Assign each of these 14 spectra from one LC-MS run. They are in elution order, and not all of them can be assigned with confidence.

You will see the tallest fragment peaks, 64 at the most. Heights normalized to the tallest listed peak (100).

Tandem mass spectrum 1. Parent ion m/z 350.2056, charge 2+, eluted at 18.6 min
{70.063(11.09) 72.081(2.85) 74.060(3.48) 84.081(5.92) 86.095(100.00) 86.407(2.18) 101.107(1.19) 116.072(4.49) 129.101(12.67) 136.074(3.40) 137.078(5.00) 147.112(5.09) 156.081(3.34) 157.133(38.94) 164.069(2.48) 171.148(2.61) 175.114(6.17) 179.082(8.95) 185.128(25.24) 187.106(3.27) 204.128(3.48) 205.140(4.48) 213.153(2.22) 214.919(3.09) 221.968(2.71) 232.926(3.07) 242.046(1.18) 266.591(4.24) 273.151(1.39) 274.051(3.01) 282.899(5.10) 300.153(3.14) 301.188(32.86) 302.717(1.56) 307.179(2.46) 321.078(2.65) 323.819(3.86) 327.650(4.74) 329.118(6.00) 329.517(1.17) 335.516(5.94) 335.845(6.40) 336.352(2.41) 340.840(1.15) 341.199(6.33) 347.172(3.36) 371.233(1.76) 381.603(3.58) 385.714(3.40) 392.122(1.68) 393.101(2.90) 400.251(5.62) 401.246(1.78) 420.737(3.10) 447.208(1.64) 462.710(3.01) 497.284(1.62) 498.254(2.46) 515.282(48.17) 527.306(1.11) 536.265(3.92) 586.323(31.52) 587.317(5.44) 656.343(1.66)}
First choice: LADVPGK
Probability correct: 0.98
Other candidates: none
Explained peaks: 70.063 immonium P | 72.081 immonium V | 84.081 immonium K-NH3 | 86.095 immonium L/I | 101.107 immonium K | 129.101 y1-H2O | 147.112 y1 | 157.133 a2 | 185.128 b2 | 187.106 y2-NH3 | 300.153 b3 | 301.188 y3 | 341.199 precursor-H2O²⁺ | 400.251 y4 | 498.254 y5-NH3 | 515.282 y5 | 586.323 y6

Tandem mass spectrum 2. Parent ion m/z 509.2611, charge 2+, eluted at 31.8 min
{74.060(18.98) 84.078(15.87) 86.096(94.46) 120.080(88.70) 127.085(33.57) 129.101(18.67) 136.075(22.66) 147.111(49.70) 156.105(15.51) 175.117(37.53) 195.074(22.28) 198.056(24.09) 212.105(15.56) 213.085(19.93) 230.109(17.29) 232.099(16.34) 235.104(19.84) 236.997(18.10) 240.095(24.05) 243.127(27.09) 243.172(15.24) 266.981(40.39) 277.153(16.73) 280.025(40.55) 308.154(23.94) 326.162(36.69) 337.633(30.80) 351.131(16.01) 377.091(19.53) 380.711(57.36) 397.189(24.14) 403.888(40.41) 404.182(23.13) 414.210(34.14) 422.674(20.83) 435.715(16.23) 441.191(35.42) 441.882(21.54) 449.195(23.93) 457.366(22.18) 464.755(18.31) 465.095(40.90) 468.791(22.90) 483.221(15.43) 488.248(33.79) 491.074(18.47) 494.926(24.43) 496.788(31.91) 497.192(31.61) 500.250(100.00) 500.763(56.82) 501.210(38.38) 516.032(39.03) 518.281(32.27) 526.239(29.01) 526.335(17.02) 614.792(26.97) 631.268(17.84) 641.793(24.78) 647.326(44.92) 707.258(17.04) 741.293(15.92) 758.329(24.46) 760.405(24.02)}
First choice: QEIEEELK
Probability correct: 0.98
Other candidates: none
Explained peaks: 86.096 immonium L/I | 129.101 y1-H2O | 147.111 y1 | 240.095 b2-H2O | 243.172 y2-NH3 | 380.711 y6²⁺ | 500.250 precursor-H2O²⁺ | 518.281 y4 | 647.326 y5 | 741.293 b6-NH3 | 758.329 b6 | 760.405 y6

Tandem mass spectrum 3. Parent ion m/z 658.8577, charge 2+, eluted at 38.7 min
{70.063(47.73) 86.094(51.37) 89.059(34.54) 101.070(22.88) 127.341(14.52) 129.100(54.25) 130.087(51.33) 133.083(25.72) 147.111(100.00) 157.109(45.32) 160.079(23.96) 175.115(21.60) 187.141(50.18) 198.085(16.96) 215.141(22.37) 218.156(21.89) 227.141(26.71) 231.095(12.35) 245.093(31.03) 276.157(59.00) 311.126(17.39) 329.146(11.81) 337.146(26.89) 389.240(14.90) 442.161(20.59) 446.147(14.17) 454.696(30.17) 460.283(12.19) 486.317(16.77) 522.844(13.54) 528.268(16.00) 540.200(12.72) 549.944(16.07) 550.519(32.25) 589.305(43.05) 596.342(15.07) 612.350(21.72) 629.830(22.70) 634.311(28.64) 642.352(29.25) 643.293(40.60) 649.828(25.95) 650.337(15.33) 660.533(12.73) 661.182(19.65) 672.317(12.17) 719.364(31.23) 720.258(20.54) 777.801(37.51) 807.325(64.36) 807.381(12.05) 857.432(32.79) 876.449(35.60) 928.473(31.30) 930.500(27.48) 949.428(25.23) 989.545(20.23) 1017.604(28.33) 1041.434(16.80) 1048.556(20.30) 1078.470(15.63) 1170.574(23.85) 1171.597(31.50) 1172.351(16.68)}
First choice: TLIDREEALEK
Probability correct: 0.98
Other candidates: none
Explained peaks: 86.094 immonium L/I | 130.087 y1-NH3 | 147.111 y1 | 187.141 a2 | 215.141 b2 | 276.157 y2 | 389.240 y3 | 460.283 y4 | 650.337 precursor-NH3²⁺ | 857.432 b7 | 928.473 b8

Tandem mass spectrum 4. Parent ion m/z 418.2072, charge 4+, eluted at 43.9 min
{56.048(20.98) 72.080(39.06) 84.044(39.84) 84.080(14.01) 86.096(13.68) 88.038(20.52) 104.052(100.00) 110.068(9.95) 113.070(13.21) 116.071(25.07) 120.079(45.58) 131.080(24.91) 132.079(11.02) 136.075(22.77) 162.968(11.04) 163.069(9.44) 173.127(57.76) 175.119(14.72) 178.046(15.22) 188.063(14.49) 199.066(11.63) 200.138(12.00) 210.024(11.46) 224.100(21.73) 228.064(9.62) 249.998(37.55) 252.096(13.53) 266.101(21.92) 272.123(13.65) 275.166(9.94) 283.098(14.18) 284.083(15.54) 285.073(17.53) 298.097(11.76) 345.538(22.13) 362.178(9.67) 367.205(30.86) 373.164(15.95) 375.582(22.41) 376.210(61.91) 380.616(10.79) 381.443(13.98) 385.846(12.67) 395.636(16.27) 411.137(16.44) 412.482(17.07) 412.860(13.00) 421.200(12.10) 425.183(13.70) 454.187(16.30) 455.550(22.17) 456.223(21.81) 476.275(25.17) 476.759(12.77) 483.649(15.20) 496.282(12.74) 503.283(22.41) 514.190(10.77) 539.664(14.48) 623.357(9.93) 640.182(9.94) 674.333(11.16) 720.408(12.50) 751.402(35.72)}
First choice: ESAQDGMSIELHPGAK
Probability correct: 0.60
Other candidates: none
Explained peaks: 84.044 immonium E-H2O | 84.080 immonium K-NH3 | 86.096 immonium L/I | 88.038 immonium D | 104.052 immonium M | 200.138 y2-H2O | 367.205 y7-H2O²⁺ | 376.210 y7²⁺ | 476.275 y9²⁺ | 751.402 y7

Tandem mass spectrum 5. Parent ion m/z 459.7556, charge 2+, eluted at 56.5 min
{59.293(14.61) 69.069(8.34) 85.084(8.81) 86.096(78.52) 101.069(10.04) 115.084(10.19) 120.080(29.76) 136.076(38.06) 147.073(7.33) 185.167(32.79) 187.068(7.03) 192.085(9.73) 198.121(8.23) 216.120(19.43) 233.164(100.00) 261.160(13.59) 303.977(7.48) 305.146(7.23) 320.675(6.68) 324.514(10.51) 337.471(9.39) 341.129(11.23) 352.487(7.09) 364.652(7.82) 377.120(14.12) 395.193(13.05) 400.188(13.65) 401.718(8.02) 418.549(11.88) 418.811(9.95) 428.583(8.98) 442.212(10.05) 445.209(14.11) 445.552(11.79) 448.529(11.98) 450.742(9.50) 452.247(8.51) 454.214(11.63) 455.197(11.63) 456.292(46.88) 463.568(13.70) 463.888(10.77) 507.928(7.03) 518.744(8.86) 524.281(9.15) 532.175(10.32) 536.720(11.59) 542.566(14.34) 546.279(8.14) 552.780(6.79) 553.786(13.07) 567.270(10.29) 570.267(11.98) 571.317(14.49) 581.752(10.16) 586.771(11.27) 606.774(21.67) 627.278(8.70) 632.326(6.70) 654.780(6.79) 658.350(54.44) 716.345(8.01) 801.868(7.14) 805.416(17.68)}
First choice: LFSDPLAR
Probability correct: 0.98
Other candidates: none
Explained peaks: 86.096 immonium L/I | 120.080 immonium F | 233.164 a2 | 261.160 b2 | 320.675 y6-H2O²⁺ | 445.209 b4-H2O | 456.292 y4 | 571.317 y5 | 658.350 y6 | 805.416 y7

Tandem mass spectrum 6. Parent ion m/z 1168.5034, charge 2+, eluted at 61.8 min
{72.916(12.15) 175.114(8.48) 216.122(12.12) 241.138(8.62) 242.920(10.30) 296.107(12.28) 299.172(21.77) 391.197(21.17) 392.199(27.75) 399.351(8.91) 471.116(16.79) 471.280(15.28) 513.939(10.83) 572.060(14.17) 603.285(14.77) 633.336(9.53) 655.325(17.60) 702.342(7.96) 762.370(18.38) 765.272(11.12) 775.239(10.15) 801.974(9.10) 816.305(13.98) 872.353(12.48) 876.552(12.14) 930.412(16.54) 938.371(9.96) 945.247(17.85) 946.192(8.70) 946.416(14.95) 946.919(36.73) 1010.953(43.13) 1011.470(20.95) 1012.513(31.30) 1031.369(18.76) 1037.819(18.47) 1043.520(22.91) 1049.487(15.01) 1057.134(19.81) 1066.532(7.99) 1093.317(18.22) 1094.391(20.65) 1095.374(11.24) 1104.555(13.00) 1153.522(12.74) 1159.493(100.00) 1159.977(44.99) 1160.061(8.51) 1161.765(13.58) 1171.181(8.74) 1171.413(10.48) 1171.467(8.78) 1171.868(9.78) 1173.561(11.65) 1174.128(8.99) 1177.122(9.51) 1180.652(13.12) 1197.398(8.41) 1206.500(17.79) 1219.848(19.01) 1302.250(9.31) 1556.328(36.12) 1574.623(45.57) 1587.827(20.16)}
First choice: EADEIRSEAEEEADELESER
Probability correct: 0.90
Other candidates: none
Explained peaks: 391.197 y3 | 762.370 y6 | 930.412 b8 | 946.416 y16²⁺ | 1010.953 y17²⁺ | 1159.493 precursor-H2O²⁺ | 1159.977 precursor-NH3²⁺ | 1206.500 y10 | 1574.623 b14

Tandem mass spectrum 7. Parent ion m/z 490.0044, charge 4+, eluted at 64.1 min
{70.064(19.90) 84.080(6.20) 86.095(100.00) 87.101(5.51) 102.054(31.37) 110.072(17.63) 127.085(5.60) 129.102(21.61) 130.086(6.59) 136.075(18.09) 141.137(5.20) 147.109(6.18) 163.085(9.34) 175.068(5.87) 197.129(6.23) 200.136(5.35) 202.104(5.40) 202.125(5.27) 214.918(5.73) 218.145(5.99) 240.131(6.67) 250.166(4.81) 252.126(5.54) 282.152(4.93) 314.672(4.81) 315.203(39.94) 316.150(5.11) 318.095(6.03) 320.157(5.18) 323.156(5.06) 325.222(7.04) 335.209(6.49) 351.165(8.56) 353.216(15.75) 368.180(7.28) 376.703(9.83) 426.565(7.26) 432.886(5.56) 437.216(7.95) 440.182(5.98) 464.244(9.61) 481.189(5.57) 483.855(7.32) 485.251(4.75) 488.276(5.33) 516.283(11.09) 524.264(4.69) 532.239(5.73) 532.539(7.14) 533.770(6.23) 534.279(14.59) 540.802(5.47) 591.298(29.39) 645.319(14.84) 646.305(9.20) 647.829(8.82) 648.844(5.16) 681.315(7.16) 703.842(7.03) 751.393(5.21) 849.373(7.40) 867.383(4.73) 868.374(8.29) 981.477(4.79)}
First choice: EKLYELDSDIHLADPAK
Probability correct: 0.90
Other candidates: none
Explained peaks: 70.064 immonium P | 84.080 immonium K-NH3 | 86.095 immonium L/I | 102.054 a1 | 110.072 immonium H | 129.102 y1-H2O | 130.086 y1-NH3 | 136.075 immonium Y | 240.131 b2-H2O | 315.203 y3 | 316.150 internal-LDS | 318.095 internal-DSD | 353.216 b3-H2O | 437.216 b7-H2O²⁺ | 516.283 b4-H2O | 533.770 y10²⁺ | 591.298 y11²⁺ | 645.319 b5-H2O | 646.305 b5-NH3 | 647.829 y12²⁺ | 703.842 y13-NH3²⁺

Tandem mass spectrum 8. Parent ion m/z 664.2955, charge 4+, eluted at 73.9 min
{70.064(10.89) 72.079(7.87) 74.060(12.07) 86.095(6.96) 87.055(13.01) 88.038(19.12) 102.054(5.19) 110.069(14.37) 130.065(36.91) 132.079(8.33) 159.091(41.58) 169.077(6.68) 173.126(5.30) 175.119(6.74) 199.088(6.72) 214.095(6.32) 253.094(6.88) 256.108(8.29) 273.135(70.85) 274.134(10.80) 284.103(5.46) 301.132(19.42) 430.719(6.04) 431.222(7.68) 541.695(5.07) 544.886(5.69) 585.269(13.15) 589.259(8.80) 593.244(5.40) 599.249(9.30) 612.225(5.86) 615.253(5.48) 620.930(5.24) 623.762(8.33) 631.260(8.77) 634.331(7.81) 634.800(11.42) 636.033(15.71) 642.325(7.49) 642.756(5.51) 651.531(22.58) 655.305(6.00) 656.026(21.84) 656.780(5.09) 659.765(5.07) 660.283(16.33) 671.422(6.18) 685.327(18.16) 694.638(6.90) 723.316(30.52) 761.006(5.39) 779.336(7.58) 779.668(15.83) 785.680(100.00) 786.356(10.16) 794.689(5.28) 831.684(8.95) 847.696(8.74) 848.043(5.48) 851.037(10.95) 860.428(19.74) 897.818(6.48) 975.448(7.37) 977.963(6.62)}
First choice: NWWSEHDGSWTVGHDPESQLMR
Probability correct: 0.90
Other candidates: none
Explained peaks: 70.064 immonium P | 72.079 immonium V | 74.060 immonium T | 86.095 immonium L/I | 87.055 a1 | 88.038 immonium D | 102.054 immonium E | 110.069 immonium H | 159.091 immonium W | 175.119 y1 | 273.135 a2 | 284.103 b2-NH3 | 301.132 b2 | 430.719 y7²⁺ | 541.695 b9-NH3²⁺ | 585.269 y10²⁺ | 589.259 y20⁴⁺ | 631.260 b16³⁺ | 634.331 y5 | 634.800 y11²⁺ | 685.327 y12²⁺ | 723.316 y19³⁺ | 860.428 y7 | 975.448 y8

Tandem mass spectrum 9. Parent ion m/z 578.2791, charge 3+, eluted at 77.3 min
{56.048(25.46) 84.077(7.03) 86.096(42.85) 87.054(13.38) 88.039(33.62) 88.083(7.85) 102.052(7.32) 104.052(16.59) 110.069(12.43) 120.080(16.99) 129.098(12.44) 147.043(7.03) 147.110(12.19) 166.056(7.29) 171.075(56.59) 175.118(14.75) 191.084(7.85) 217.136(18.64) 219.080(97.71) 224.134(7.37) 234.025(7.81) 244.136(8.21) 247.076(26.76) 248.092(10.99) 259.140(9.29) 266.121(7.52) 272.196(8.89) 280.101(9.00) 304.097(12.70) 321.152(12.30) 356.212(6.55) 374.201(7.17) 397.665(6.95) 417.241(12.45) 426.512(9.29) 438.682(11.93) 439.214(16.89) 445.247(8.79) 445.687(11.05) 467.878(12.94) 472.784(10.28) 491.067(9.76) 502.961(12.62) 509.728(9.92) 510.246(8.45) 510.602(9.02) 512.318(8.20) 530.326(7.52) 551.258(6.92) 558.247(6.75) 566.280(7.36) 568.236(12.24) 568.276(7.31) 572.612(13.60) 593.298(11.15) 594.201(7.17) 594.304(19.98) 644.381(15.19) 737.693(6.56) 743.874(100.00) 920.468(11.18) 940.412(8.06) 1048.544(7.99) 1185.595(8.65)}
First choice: DMGMIHQEFNLIER
Probability correct: 0.99
Other candidates: none
Explained peaks: 86.096 immonium L/I | 87.054 immonium N | 88.039 a1 | 104.052 immonium M | 110.069 immonium H | 120.080 immonium F | 175.118 y1 | 219.080 a2 | 247.076 b2 | 304.097 b3 | 417.241 y3 | 439.214 internal-GMIH | 510.246 internal-MIHQ | 512.318 y4-H2O | 530.326 y4 | 572.612 precursor-NH3³⁺ | 593.298 y9²⁺ | 644.381 y5 | 743.874 y12²⁺ | 920.468 y7 | 1048.544 y8 | 1185.595 y9

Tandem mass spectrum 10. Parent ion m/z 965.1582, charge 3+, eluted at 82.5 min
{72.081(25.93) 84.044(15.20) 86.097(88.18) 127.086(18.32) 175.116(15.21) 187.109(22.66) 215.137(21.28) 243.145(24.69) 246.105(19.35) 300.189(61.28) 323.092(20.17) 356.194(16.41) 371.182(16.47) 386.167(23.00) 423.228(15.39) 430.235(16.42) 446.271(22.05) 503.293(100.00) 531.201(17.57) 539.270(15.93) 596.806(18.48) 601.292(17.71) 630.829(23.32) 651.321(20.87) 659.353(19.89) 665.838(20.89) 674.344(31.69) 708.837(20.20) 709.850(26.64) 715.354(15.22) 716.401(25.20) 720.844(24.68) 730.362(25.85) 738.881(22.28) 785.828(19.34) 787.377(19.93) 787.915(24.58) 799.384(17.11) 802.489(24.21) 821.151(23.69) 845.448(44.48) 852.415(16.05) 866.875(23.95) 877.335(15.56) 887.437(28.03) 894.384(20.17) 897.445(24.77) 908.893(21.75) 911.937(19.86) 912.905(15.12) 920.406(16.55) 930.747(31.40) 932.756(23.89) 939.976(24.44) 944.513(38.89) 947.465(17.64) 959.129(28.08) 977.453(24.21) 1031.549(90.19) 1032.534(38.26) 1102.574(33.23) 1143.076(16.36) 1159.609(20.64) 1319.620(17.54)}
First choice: SVIEGQTDFTIQVQSTGASVENVGSLAR
Probability correct: 0.99
Other candidates: none
Explained peaks: 72.081 immonium V | 84.044 immonium E-H2O | 86.097 immonium L/I | 175.116 y1 | 187.109 b2 | 215.137 internal-TI | 243.145 y5-H2O²⁺ | 300.189 b3 | 356.194 internal-QVQ | 423.228 y8²⁺ | 446.271 y4 | 503.293 y5 | 630.829 y13²⁺ | 665.838 y14-NH3²⁺ | 674.344 y14²⁺ | 715.354 b7 | 716.401 y7 | 787.915 y16²⁺ | 845.448 y8 | 944.513 y9 | 977.453 b9 | 1031.549 y10 | 1032.534 y20²⁺ | 1102.574 y11 | 1159.609 y12

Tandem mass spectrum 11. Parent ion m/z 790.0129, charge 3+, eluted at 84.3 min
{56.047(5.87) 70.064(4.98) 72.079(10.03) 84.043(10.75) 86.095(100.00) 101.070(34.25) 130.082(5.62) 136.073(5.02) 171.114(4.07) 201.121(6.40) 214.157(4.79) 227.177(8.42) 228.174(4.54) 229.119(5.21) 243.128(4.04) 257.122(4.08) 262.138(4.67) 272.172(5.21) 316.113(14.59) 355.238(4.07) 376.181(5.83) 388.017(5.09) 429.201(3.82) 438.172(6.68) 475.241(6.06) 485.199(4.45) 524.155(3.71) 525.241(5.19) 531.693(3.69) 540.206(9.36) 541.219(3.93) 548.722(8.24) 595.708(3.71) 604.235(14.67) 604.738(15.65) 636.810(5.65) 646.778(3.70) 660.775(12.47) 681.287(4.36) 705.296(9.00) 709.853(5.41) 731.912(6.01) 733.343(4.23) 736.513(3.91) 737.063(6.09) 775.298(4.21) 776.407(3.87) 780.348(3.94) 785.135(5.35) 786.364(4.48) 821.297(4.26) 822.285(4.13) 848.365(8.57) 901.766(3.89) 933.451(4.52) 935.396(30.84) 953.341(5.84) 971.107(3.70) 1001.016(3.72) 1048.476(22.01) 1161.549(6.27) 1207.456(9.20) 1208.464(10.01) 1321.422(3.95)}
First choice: EGEIEMDM(ox)QQILSDEEVNDK
Probability correct: 0.45
Other candidates: EGEIEM(ox)DMQQILSDEEVNDK, probability 0.40
The site of the modification is ambiguous.
Explained peaks under the best match: 72.079 immonium V | 84.043 immonium E-H2O | 86.095 immonium L/I | 101.070 immonium Q | 201.121 internal-LS | 227.177 internal-IL | 229.119 internal-EV | 257.122 internal-QQ | 262.138 y2 | 316.113 b3 | 376.181 y3 | 429.201 b4 | 636.810 y11-NH3²⁺ | 733.343 y6 | 848.365 y7 | 935.396 y8 | 1048.476 y9 | 1161.549 y10 | 1207.456 b10 | 1208.464 b10 iso1

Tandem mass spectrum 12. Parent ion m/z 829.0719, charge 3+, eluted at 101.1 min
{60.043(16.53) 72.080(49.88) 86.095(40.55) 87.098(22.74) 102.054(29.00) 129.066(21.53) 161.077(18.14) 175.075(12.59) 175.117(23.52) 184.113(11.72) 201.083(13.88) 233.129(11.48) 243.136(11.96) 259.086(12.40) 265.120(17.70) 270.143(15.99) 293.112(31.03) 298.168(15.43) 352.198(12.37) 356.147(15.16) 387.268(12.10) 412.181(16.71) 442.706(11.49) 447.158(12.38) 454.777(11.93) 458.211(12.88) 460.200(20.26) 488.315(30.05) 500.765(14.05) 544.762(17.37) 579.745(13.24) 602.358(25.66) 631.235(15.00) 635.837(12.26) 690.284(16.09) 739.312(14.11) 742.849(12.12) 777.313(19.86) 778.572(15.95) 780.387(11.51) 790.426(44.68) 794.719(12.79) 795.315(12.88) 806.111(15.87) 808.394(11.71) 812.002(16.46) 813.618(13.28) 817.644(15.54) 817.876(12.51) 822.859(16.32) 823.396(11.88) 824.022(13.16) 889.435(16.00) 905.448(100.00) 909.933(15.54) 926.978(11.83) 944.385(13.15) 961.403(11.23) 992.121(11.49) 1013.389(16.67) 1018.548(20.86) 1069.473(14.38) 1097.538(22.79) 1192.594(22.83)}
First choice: EYPEEFIQTGVSSIDGMNTLVR
Probability correct: 0.90
Other candidates: none
Explained peaks: 60.043 immonium S | 72.080 immonium V | 86.095 immonium L/I | 102.054 a1 | 175.117 y1 | 265.120 a2 | 293.112 b2 | 387.268 y3 | 488.315 y4 | 500.765 y9-H2O²⁺ | 602.358 y5 | 777.313 b6-H2O | 780.387 y15-H2O²⁺ | 790.426 y7 | 795.315 b6 | 823.396 precursor-NH3³⁺ | 905.448 y8 | 1018.548 y9 | 1192.594 y11

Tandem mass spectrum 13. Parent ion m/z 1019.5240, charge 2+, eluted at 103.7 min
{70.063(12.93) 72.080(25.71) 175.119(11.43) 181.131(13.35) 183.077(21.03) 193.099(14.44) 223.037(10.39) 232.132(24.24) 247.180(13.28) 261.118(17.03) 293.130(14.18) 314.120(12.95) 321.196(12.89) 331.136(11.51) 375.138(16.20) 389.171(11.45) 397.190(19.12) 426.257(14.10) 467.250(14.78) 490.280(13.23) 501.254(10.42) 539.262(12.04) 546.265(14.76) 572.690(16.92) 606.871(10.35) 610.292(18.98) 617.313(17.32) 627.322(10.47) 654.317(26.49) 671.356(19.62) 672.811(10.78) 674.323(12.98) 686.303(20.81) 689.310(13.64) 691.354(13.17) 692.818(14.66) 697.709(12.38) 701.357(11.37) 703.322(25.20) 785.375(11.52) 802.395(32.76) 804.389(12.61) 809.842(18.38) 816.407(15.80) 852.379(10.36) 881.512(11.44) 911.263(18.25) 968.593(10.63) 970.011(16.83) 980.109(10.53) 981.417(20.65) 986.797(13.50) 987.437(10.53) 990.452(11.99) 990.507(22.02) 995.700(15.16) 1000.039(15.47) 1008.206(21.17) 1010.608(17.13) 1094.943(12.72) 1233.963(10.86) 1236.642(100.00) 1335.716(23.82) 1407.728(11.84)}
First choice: LGQAMMAVPAATAFEFGLGR
Probability correct: 0.60
Other candidates: none
Explained peaks: 70.063 immonium P | 72.080 immonium V | 175.119 y1 | 501.254 b5 | 686.303 b7-NH3 | 703.322 b7 | 785.375 b8-NH3 | 802.395 b8 | 1236.642 y12 | 1335.716 y13

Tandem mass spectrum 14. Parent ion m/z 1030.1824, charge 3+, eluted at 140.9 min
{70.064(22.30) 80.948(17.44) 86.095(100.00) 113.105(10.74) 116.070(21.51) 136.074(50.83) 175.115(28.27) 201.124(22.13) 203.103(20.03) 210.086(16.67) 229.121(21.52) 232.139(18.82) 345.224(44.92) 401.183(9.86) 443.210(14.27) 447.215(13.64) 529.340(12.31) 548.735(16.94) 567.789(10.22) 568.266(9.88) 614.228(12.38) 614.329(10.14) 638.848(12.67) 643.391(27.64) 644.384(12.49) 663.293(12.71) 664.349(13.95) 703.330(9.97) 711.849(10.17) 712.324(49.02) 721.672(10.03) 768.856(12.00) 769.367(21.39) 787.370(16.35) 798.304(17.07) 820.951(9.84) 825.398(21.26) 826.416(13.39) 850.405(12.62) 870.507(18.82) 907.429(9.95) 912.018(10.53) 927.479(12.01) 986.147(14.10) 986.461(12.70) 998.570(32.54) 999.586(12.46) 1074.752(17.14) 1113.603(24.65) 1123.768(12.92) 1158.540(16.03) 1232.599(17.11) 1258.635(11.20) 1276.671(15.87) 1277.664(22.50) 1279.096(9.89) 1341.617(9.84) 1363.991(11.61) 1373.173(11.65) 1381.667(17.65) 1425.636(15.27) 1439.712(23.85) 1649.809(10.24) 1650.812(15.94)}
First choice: DIVDIAEMVHDAGGLLYYDGANLNALLGR
Probability correct: 0.90
Other candidates: none
Explained peaks: 86.095 immonium L/I | 136.074 immonium Y | 175.115 y1 | 201.124 a2 | 229.121 b2 | 232.139 y2 | 345.224 y3 | 443.210 b4 | 529.340 y5 | 638.848 y12²⁺ | 643.391 y6 | 703.330 b14-H2O²⁺ | 711.849 y13-NH3²⁺ | 712.324 b14²⁺ | 768.856 b15²⁺ | 825.398 b16²⁺ | 870.507 y8 | 998.570 y10 | 1113.603 y11 | 1158.540 b22-NH3²⁺ | 1258.635 y12-H2O | 1276.671 y12 | 1277.664 y12 iso1 | 1439.712 y13 | 1649.809 b16 | 1650.812 b16 iso1

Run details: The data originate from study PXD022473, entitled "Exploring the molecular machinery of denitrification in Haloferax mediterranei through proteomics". The sample is from Haloferax mediterranei ATCC 33500. Conditions of this sample: strain: R-4 (ATCC 33500); material: membrane fraction (detergent micelles); genotype: wild type; treatment: anaerobic with 50 mM nitrate (denitrifying); time: 6 days anaerobic incubation; medium: 20% salt water with 0.5% yeast extract; extract: Triton X-100 solubilised membrane proteins; method: reversed-phase peptide LC, positive ESI QTOF, Auto MS/MS. Protease: trypsin. MS2 fragmentation method: CID.